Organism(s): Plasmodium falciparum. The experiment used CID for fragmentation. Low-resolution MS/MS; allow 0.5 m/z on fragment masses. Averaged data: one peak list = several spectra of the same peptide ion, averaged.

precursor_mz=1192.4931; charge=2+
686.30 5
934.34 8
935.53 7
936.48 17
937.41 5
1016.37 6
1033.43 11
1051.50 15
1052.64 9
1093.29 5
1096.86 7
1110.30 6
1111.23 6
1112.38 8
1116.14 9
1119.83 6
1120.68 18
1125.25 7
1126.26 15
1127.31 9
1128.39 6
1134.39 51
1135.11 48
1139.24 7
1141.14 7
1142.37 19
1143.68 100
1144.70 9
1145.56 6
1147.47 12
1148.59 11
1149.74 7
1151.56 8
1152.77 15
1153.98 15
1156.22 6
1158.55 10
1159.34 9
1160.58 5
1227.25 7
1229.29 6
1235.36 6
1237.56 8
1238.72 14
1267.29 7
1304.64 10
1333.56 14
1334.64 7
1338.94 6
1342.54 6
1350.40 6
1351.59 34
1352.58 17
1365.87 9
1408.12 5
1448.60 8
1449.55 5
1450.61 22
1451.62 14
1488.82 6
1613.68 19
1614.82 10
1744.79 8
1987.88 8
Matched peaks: no ion series assigned
Best hit: unidentified